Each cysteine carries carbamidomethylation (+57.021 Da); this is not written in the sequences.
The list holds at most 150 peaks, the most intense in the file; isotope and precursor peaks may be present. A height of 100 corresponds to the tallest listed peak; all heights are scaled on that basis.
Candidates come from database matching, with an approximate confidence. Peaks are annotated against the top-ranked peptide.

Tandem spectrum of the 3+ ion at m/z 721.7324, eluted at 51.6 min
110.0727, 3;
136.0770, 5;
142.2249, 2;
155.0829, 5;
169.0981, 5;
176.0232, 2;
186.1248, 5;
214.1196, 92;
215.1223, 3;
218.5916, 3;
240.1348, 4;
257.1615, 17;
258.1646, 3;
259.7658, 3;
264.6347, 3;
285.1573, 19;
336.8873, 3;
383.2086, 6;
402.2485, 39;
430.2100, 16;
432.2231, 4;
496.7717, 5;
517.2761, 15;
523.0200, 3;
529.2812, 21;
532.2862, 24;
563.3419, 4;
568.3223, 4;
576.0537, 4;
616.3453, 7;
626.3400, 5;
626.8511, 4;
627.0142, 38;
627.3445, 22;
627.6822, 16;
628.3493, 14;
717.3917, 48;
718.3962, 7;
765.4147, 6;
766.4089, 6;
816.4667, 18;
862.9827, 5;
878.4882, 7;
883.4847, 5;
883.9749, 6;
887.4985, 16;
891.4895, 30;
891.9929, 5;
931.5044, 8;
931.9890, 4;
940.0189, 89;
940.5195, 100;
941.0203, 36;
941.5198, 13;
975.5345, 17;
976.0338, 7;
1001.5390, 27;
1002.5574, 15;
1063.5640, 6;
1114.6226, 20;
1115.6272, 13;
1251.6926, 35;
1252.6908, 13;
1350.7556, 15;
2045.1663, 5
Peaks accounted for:
940.5195 → y17^2+ isotope
214.1196 → b3
940.0189 → y17^2+
717.3917 → y6
402.2485 → y3
941.0203 → y17^2+ 2nd isotope
1251.6926 → y11
891.4895 → y16^2+
1001.5390 → y9
529.2812 → int. PGFQV
1114.6226 → y10
285.1573 → b4
816.4667 → y7
257.1615 → a4
975.5345 → y18^2+
430.2100 → int. PGFQ
887.4985 → y8
1350.7556 → y12
517.2761 → y4
628.3493 → int. PGFQVV
941.5198 → y17^2+ 3rd isotope
1252.6908 → y11 isotope
1115.6272 → y10 isotope
931.5044 → y17-NH3^2+
718.3962 → y6 isotope
616.3453 → y5
976.0338 → y18^2+ isotope
765.4147 → b16-H2O^2+
186.1248 → a3
891.9929 → y16^2+ isotope
862.9827 → y15^2+
155.0829 → int. PG
169.0981 → int. AP
432.2231 → int. GFQV
110.0727 → Imm-H
258.1646 → a4 isotope
215.1223 → b3 isotope
Possible identities:
1) GGVAPGFQVVHLNAVTVDNRL (0.99)
Calculated monoisotopic mass: 2162.1596 Da
Error: +7.3 ppm
Matched intensity: 79%
Backbone bonds with an ion: 14 of 20
From protein: Zinc finger MYND domain-containing protein 19 (ZMYND19, Q96E35)
Location: 78-98
Taxon: Homo sapiens
Neutral mass: 2162.175 Da

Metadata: Origin (species): Homo sapiens. MS/MS fragmentation: HCD.